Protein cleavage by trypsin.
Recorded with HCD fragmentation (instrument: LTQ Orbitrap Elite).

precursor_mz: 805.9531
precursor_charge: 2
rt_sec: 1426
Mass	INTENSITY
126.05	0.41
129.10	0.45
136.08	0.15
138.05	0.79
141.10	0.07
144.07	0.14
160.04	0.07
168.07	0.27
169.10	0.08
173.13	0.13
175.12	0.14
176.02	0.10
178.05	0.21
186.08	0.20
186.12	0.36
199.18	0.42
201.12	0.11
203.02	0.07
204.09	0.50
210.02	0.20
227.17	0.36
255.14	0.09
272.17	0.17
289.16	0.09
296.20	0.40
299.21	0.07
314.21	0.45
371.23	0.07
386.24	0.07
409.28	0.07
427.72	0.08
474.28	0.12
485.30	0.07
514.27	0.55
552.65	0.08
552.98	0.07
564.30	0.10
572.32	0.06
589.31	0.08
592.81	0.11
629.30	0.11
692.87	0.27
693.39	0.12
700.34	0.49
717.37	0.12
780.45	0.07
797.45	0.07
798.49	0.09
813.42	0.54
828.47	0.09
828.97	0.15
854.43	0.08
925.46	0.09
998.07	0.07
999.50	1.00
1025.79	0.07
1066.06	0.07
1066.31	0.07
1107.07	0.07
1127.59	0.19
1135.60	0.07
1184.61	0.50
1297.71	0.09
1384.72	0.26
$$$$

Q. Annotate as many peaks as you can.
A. y1 +R at 175.12, y2 +P at 272.17, y4 +NQ at 514.27, y5 +D at 629.30, y6 +A at 700.34, y7 +I at 813.42, y8 +W at 999.50, y9 +K at 1127.59, y9²⁺ at 564.30, y10 +G at 1184.61, y10²⁺ at 592.81, y11 +I at 1297.71, y12 +S at 1384.72, y12²⁺ at 692.87, b2 +LI at 227.17, b3 +S at 314.21, b7 at 798.49, y2-NH3 at 255.14, b3-H2O at 296.20, b4-H2O at 409.28, a2 at 199.18, p-NH3²⁺ at 797.45, internal-IS-CO at 173.13, internal-GK at 186.12, internal-IS at 201.12, internal-IGK at 299.21, internal-ISIG at 371.23, internal-SIGK at 386.24

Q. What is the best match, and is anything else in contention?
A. LISIGKWIADNQPR - 99%

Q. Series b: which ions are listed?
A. b2, b3 and b7.

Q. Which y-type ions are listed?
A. y1, y2, y4, y5, y6, y7, y8, y9, y10, y11 and y12.

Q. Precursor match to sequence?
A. -1.5 ppm, based on a calculated m/z of 805.9543.

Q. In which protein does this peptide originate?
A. Nonsense-mediated mRNA decay factor SMG7 (Smg7, Q5RJH6), residues 458 to 471.